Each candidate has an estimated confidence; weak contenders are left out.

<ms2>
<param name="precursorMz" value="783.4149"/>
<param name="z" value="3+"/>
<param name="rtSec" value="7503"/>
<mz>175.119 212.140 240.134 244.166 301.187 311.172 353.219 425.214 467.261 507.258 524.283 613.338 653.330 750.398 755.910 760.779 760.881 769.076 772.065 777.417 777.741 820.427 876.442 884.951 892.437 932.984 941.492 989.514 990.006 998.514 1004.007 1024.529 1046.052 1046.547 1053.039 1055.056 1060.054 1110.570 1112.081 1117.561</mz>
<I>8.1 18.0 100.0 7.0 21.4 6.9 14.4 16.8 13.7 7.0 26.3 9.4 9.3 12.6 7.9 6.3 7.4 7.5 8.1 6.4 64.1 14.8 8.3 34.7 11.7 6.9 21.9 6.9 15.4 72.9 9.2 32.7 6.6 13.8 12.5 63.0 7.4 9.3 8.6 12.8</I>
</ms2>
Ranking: {"(+26)-VNINIEEREGQNNIRIEGPK": "leaning"}
Neutral mass: 2347.223 Da
Identified fragments:
mz,ion
240.134,b2+
998.514,y17++
777.741,precursor-NH3+++
1055.056,y18++
884.951,y15++
1024.529,b17++
941.492,y16++
301.187,y3+
212.140,a2+
990.006,y17-NH3++
820.427,y14++
353.219,b3+
1046.547,y18-NH3++
467.261,b4+
1053.039,b18++
613.338,y11++
1112.081,y19++
876.442,y15-NH3++
755.910,y13++
244.166,y2+
932.984,y16-NH3++
989.514,y17-H2O++
1046.052,y18-H2O++
777.417,precursor-H2O+++

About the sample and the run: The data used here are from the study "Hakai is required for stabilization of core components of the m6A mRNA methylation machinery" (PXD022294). The sample comes from Drosophila melanogaster. The sample: strain: S2R+; material: cells; genotype: control knockdown (lacZ dsRNA). Cleaved with trypsin. Setup: Q Exactive Plus, HCD.